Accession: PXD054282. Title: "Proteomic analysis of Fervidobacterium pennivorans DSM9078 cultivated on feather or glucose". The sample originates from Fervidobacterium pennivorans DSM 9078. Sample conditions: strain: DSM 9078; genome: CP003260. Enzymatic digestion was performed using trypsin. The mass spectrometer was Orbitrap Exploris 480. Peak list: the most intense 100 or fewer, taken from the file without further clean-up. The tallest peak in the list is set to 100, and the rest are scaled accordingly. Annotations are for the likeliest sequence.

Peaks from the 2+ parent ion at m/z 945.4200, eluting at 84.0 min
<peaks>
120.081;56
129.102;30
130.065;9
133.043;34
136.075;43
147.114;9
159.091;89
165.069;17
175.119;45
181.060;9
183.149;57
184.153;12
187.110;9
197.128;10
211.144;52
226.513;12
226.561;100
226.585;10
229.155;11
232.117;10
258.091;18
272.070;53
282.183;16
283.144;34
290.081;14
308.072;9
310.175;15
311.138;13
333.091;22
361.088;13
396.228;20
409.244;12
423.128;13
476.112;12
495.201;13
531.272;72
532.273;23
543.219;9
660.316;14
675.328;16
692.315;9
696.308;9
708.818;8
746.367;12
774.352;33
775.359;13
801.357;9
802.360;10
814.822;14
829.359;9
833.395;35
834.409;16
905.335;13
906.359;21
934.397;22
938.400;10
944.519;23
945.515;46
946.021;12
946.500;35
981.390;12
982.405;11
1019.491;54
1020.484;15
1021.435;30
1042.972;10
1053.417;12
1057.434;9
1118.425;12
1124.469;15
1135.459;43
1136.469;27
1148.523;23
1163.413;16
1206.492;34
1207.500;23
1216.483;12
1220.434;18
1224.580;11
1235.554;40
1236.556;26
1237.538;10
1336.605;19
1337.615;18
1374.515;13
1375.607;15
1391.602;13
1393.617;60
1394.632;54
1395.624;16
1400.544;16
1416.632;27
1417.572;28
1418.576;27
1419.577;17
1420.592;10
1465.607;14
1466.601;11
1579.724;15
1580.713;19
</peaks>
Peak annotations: 159.09 is imm W | 1393.62 is y12 | 120.08 is imm F | 1394.63 is y12+i | 1019.49 is y8 | 175.12 is y1 | 136.08 is imm Y | 1235.55 is y10 | 833.40 is y7 | 283.14 is a2 | 1236.56 is y10+i | 1148.52 is y9 | 1336.61 is y11 | 1337.62 is y11+i | 1395.62 is y12+2i | 675.33 is y5 | 1579.72 is y13 | 1375.61 is y12-H2O | 311.14 is b2 | 746.37 is y6 | 1057.43 is b8
Ranking:
- FYWGTSEWSAEEIER	99%
PTMs: none
Formula: C87H116N20O28
Intensity explained: 31%
Bonds covered: 10 of 14
Source protein: Oxidoreductase, aryl-alcohol dehydrogenase like protein (Ferpe_1012, H9UC78)
Organism: Fervidobacterium pennivorans
Specificity: one end was not made by the enzyme
Order not shown by the fragments: F1-Y2, E11-E14